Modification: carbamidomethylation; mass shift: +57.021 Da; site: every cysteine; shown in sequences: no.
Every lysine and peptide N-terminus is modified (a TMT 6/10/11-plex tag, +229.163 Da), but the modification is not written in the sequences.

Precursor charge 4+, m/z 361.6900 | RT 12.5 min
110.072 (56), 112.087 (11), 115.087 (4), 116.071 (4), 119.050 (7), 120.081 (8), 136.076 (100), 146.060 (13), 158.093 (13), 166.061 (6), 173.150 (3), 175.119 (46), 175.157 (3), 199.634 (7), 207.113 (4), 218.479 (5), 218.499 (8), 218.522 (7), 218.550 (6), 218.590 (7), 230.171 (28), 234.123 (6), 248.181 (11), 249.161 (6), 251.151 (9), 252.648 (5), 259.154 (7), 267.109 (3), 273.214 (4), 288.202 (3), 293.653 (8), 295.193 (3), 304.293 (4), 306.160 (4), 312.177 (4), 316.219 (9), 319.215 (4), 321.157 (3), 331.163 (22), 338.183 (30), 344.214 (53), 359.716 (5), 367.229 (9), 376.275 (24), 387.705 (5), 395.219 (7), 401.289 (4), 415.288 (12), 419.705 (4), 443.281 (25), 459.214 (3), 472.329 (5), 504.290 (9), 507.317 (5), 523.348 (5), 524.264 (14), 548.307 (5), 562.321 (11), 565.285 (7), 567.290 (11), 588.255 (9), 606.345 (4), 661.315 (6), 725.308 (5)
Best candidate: NVYLHEM(ox)HR, 99%
Modified residues: oxidation on M7
Molecular formula: C60[13C]4H99N18[15N]O17S
Calculated mass: 1442.7292 Da
Mass error: +1.2 ppm
Backbone bonds with an ion: 8 of 8
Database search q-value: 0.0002
Stretches of unproven order: none
Assignments:
136.076  immonium Y
110.072  immonium H
344.214  b1
175.119  y1
230.171  whole tag
443.281  b2
158.093  y1-NH3
415.288  a2
112.087  immonium R-NH3
316.219  a1
588.255  y4
251.151  int. LH
661.315  y5-CH4SO
725.308  y5
387.705  y6-CH4SO^2
606.345  b3
419.705  y6^2
312.177  y2
459.214  y3
267.109  int. HE

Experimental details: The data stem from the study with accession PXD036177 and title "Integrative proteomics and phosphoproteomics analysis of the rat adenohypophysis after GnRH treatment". Species of origin: Rattus norvegicus. The proteins underwent trypsin digestion. Acquisition: HCD on Q Exactive HF.